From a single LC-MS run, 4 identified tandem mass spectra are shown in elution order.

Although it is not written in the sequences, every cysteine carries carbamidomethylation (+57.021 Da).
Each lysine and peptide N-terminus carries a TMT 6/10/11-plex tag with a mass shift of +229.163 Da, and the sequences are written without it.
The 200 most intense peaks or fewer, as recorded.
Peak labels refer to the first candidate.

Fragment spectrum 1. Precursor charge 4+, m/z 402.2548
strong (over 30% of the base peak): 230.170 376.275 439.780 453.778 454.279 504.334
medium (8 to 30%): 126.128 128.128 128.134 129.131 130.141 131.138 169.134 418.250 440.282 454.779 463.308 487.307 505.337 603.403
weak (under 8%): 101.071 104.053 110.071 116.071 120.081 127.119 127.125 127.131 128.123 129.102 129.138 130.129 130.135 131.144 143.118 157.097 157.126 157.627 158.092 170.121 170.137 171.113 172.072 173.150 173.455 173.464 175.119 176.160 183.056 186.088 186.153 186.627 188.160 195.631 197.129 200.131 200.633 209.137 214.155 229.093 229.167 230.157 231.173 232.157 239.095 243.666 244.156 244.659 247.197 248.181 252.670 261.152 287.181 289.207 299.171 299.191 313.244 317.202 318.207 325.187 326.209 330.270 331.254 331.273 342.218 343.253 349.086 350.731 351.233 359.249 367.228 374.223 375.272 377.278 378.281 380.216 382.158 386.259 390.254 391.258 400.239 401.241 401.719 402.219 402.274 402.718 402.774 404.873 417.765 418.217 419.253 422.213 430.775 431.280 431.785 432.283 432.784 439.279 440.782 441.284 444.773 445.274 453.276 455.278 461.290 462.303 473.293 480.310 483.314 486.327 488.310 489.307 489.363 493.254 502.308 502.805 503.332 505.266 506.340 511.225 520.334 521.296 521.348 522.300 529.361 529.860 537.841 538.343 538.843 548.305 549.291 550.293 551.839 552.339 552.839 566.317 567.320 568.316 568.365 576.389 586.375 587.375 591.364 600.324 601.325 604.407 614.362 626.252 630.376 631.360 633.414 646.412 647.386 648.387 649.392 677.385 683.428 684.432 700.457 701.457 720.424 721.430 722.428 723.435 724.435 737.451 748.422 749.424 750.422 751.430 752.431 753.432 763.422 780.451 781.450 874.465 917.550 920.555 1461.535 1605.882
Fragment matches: 453.778 = b4++ | 230.170 = tag ion | 454.279 = b4++ isotope | 504.334 = y2+ | 376.275 = y1+ | 418.250 = b2+ | 487.307 = y2-NH3+ | 454.779 = b4++ 2nd isotope | 169.134 = internal-PV-CO | 130.141 = reporter | 128.128 = reporter | 603.403 = y3+ | 505.337 = y2+ isotope | 128.134 = reporter | 131.138 = reporter | 129.131 = reporter | 126.128 = reporter | 127.125 = reporter | 127.131 = reporter | 130.135 = reporter | 104.053 = imm M | 549.291 = b3+ | 129.138 = reporter | 419.253 = b2+ isotope | 700.457 = y4+ | 488.310 = y2-NH3+ isotope | 377.278 = y1+ isotope | 231.173 = tag ion isotope | 551.839 = b6++ | 197.129 = internal-PV | 317.202 = b1+ | 486.327 = y2-H2O+ | 390.254 = a2+ | 455.278 = b4++ 3rd isotope | 604.407 = y3+ isotope | 400.239 = b2-H2O+ | 244.156 = y2-NH3++ | 521.296 = a3+ | 444.773 = b4-H2O++ | 350.731 = y4++ | 170.137 = internal-PV-CO isotope | 552.339 = b6++ isotope | 529.361 = y5++ | 502.308 = b5++ | 101.071 = imm Q | 550.293 = b3+ isotope | 489.307 = internal-MK | 552.839 = b6++ 2nd isotope | 289.207 = a1+ | 701.457 = y4+ isotope | 506.340 = y2+ 2nd isotope | 359.249 = y1-NH3+ | 683.428 = y4-NH3+ | 342.218 = y4-NH3++ | 529.860 = y5++ isotope | 351.233 = y4++ isotope | 586.375 = y3-NH3+ | 325.187 = internal-PVQ | 391.258 = a2+ isotope | 445.274 = b4-H2O++ isotope | 684.432 = y4-NH3+ isotope | 131.144 = reporter | 401.241 = b2-H2O+ isotope | 244.659 = y2-NH3++ isotope | 128.123 = reporter | 130.129 = reporter | 502.805 = b5++ isotope | 522.300 = a3+ isotope | 587.375 = y3-NH3+ isotope | 318.207 = b1+ isotope | 378.281 = y1+ 2nd isotope | 127.119 = reporter | 252.670 = y2++
Likeliest peptide: STMKPVQK
Confidence: high, 99%
Next best: -
PTMs: only the fixed ones
Elemental formula: C63[13C]12H131N14[15N]3O18S
Calculated mass: 1604.9892 Da
Intensity explained: 68%
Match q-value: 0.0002
Protein match: Endoplasmic reticulum chaperone BiP (HSPA5, P11021)
Position in protein: 337-344
Taxon: Homo sapiens

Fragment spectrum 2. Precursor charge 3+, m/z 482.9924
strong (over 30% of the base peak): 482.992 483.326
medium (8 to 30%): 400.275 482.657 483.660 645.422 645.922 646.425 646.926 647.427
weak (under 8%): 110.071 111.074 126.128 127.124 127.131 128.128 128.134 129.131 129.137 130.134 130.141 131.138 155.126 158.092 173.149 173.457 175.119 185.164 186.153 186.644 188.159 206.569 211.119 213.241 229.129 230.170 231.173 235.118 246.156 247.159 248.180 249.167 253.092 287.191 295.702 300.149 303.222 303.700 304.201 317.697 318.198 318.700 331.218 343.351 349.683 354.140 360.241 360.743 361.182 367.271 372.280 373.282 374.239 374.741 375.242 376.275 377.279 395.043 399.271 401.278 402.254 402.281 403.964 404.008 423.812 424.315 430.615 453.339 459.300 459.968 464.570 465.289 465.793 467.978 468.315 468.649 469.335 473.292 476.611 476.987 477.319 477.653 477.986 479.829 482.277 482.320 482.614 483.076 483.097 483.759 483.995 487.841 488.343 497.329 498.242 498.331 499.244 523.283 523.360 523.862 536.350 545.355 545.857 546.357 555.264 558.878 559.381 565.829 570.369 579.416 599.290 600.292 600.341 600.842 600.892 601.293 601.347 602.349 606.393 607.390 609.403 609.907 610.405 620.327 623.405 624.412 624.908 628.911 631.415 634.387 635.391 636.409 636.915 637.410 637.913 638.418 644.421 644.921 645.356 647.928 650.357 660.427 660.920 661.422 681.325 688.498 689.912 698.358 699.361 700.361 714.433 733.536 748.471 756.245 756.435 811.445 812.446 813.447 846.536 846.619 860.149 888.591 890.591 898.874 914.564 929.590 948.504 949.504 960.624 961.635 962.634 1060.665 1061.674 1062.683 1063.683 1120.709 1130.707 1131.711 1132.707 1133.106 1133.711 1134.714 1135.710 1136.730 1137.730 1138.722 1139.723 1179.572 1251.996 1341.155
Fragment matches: 482.992 = precursor+++ | 483.326 = precursor+++ isotope | 483.660 = precursor+++ 2nd isotope | 126.128 = reporter | 128.134 = reporter | 129.131 = reporter | 127.124 = reporter | 230.170 = tag ion | 127.131 = reporter | 131.138 = reporter | 128.128 = reporter | 129.137 = reporter | 130.141 = reporter | 130.134 = reporter | 376.275 = y1+ | 558.878 = y6++ | 559.381 = y6++ isotope | 601.347 = b4+ | 483.995 = precursor+++ 3rd isotope | 523.360 = y5++ | 477.319 = precursor-NH3+++ | 536.350 = b6++ | 473.292 = b3+ | 487.841 = y4++ | 402.254 = b2+ | 331.218 = b1+ | 477.653 = precursor-NH3+++ isotope | 476.987 = precursor-H2O+++ | 523.862 = y5++ isotope | 303.222 = a1+ | 733.536 = y2+ | 477.986 = precursor-NH3+++ 2nd isotope | 423.812 = y3++ | 846.619 = y3+ | 714.433 = b5+ | 231.173 = tag ion isotope | 424.315 = y3++ isotope | 367.271 = y2++ | 377.279 = y1+ isotope | 602.349 = b4+ isotope | 488.343 = y4++ isotope
Likeliest peptide: TAAQLKK
Confidence: fairly high, 90%
Next best: -
PTMs: only the fixed ones
Elemental formula: C57[13C]12H122N13[15N]3O16
Calculated mass: 1445.9538 Da
Intensity explained: 53%
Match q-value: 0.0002
Protein match: Valine--tRNA ligase (VARS1, P26640)
Position in protein: 230-236
Taxon: Homo sapiens

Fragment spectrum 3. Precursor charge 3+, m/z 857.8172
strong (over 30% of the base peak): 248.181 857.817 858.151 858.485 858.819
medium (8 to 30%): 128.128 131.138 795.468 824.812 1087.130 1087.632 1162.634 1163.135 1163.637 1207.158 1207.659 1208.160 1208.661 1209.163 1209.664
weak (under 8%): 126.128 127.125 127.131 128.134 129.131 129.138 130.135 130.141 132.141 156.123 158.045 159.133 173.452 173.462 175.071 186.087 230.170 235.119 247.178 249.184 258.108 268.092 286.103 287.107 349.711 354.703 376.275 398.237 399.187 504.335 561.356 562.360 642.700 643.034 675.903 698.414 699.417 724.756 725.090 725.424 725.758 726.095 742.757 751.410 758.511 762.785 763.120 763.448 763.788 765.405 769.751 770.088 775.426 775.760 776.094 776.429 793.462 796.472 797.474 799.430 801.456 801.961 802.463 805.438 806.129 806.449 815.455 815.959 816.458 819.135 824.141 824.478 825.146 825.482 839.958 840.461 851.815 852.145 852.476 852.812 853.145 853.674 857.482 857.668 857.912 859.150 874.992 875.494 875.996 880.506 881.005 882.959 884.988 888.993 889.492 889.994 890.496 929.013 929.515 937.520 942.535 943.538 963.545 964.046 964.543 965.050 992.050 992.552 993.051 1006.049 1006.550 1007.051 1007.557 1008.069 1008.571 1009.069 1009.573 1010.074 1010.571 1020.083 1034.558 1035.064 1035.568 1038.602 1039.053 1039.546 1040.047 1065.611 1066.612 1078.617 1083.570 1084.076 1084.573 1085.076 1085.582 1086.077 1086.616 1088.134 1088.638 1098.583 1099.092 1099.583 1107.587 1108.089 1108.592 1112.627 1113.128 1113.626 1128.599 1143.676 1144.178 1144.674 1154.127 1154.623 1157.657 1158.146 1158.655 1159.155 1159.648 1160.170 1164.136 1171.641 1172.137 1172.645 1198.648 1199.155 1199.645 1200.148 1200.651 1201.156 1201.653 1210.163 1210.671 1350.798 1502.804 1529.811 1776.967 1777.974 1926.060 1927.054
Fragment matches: 858.151 = precursor+++ isotope | 857.817 = precursor+++ | 858.485 = precursor+++ 2nd isotope | 858.819 = precursor+++ 3rd isotope | 131.138 = reporter | 128.128 = reporter | 795.468 = y5+ | 561.356 = y3+ | 230.170 = tag ion | 127.131 = reporter | 129.138 = reporter | 130.135 = reporter | 852.476 = precursor-NH3+++ isotope | 126.128 = reporter | 796.472 = y5+ isotope | 888.993 = b14++ | 852.145 = precursor-NH3+++ | 698.414 = y4+ | 127.125 = reporter | 852.812 = precursor-NH3+++ 2nd isotope | 889.492 = b14++ isotope | 815.455 = b13++ | 815.959 = b13++ isotope | 376.275 = y1+ | 562.360 = y3+ isotope | 129.131 = reporter | 889.994 = b14++ 2nd isotope | 1099.092 = b18++ isotope | 128.134 = reporter | 942.535 = y6+ | 851.815 = precursor-H2O+++ | 1006.049 = b16++ | 1006.550 = b16++ isotope | 130.141 = reporter | 1007.051 = b16++ 2nd isotope | 1034.558 = b17++ | 349.711 = y4++ | 504.335 = y2+ | 853.145 = precursor-NH3+++ 3rd isotope | 929.515 = b15-NH3++ isotope | 1098.583 = b18++ | 890.496 = b14++ 3rd isotope | 943.538 = y6+ isotope | 699.417 = y4+ isotope | 816.458 = b13++ 2nd isotope | 1007.557 = b16++ 3rd isotope | 1777.974 = b14+ isotope | 1776.967 = b14+ | 398.237 = y5++ | 937.520 = b15++ | 1035.568 = b17++ 2nd isotope | 132.141 = reporter isotope | 929.013 = b15-NH3++ | 797.474 = y5+ 2nd isotope | 1035.064 = b17++ isotope
Likeliest peptide: GGSKGQLPSGSSQFPHGQK
Confidence: fairly high, 90%
Next best: -
PTMs: only the fixed ones
Elemental formula: C104[13C]12H186N29[15N]3O33
Calculated mass: 2570.4174 Da
Intensity explained: 52%
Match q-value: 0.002
Protein match: Semenogelin-2 (SEMG2, Q02383)
Position in protein: 26-44
Taxon: Homo sapiens

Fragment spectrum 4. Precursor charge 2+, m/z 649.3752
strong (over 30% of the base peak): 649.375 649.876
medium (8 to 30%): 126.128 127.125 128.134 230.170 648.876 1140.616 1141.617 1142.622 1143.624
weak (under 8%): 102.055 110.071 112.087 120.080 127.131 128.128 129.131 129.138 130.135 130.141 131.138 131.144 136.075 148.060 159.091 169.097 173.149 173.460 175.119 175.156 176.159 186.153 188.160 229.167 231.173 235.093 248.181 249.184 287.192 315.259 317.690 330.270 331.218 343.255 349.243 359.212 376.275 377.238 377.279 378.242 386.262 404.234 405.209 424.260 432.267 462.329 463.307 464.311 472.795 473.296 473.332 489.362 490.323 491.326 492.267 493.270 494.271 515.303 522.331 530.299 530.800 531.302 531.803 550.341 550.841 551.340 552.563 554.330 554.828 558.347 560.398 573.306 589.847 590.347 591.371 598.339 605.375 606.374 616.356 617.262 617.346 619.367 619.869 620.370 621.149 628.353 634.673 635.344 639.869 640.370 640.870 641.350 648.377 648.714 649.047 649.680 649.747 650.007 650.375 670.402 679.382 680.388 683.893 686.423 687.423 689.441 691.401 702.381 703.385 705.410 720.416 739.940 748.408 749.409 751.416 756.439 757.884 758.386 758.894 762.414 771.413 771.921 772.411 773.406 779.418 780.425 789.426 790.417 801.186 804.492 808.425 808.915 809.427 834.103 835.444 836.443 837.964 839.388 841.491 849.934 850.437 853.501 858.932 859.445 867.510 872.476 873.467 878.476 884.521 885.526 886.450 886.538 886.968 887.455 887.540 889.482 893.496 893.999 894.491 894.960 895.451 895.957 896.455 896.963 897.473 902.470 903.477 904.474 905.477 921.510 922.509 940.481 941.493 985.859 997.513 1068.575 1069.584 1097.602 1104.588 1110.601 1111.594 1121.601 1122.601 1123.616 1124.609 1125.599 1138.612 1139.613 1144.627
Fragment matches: 649.375 = precursor++ | 649.876 = precursor++ isotope | 230.170 = tag ion | 128.134 = reporter | 127.125 = reporter | 126.128 = reporter | 127.131 = reporter | 128.128 = reporter | 131.138 = reporter | 130.135 = reporter | 130.141 = reporter | 129.138 = reporter | 129.131 = reporter | 376.275 = y1+ | 377.238 = b1+ | 921.510 = y6+ | 650.375 = precursor++ 2nd isotope | 808.425 = y5+ | 619.367 = b3+ | 679.382 = y4+ | 490.323 = b2+ | 550.341 = y3+ | 748.408 = b4+ | 640.370 = precursor-H2O++ | 922.509 = y6+ isotope | 809.427 = y5+ isotope | 349.243 = a1+ | 790.417 = y5-H2O+ | 463.307 = y2+ | 551.340 = y3+ isotope | 835.444 = b5+ | 640.870 = precursor-H2O++ isotope | 749.409 = b4+ isotope | 231.173 = tag ion isotope | 377.279 = y1+ isotope | 680.388 = y4+ isotope | 720.416 = a4+ | 620.370 = b3+ isotope | 491.326 = b2+ isotope | 120.080 = imm F | 378.242 = b1+ isotope | 462.329 = a2+ | 102.055 = imm E | 836.443 = b5+ isotope | 591.371 = a3+ | 464.311 = y2+ isotope | 131.144 = reporter
Likeliest peptide: FLEESSK
Confidence: high, 99%
Next best: -
PTMs: only the fixed ones
Elemental formula: C53[13C]8H98N10[15N]2O18
Calculated mass: 1296.7331 Da
Intensity explained: 63%
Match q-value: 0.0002
Protein match: Cilia- and flagella-associated protein 70 (CFAP70, Q5T0N1)
Position in protein: 828-834
Taxon: Homo sapiens

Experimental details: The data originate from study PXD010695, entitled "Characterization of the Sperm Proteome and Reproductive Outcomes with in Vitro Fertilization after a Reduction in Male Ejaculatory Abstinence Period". Species of origin: Homo sapiens. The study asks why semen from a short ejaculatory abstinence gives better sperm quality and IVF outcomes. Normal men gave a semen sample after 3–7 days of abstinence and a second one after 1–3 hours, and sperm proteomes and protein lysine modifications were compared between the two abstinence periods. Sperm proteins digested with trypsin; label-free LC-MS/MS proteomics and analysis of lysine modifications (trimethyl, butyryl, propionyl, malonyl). Sample details: material: sperm from semen; clinical group: normal. Proteolysis was carried out with trypsin. These are HCD spectra acquired on Orbitrap Fusion.